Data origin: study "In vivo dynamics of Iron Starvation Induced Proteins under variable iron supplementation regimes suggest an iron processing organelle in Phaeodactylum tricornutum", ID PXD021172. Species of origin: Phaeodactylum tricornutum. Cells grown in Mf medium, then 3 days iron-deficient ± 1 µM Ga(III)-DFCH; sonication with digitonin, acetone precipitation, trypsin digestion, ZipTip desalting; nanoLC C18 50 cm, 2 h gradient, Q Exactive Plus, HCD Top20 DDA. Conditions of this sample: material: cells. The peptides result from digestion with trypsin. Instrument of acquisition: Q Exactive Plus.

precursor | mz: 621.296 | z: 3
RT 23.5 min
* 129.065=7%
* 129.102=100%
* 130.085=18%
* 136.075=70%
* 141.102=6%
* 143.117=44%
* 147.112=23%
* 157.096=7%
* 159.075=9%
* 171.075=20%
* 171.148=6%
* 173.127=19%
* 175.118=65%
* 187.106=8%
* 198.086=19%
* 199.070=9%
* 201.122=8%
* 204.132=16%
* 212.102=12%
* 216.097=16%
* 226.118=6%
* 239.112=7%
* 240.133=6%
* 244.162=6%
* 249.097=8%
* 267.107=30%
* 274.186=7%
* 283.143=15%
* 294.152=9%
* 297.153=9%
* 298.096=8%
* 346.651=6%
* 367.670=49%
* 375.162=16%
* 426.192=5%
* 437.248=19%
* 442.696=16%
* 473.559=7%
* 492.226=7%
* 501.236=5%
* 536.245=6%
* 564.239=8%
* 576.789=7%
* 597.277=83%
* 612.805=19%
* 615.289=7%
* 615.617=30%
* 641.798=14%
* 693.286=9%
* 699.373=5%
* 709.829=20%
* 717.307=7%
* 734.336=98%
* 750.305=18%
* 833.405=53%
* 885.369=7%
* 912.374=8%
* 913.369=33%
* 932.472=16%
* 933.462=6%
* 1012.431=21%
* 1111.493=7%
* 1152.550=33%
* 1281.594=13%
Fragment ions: 175.118 = y1 | 274.186 = y2 | 437.248 = y3 | 597.277 = y4 | 734.336 = y5 | 367.670 = y5^2 | 833.405 = y6 | 932.472 = y7 | 1152.550 = y9 | 1281.594 = y10 | 709.829 = y11^2 | 216.097 = b2 | 717.307 = y5-17 | 198.086 = b2-18 | 199.070 = b2-17 | 297.153 = b3-18 | 426.192 = b4-18 | 564.239 = b5-17 | 693.286 = b6-17 | 346.651 = b6-18^2 | 750.305 = b7-17 | 375.162 = b7-18^2 | 912.374 = b8-18 | 913.369 = b8-17 | 1012.431 = b9-17 | 1111.493 = b10-17 | 615.289 = p-18^3 | 615.617 = p-17^3 | 187.106 = int SV | 239.112 = int EH-28 | 249.097 = int EH-18 | 267.107 = int EH | 298.096 = int HC[Carbamidomethyl] | 136.075 = immonium Y
First choice: QSVEHEGYVVHC[Carbamidomethyl]YVR
Reliability: almost certain
Elemental formula: C81H120N24O25S; Matched intensity: 65%; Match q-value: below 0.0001; Source protein: Uncharacterized protein (PTTT1_LOCUS18811, A0A8J9X390); Location: 23-37; Taxon: Phaeodactylum tricornutum; Neutral mass: 1860.866 Da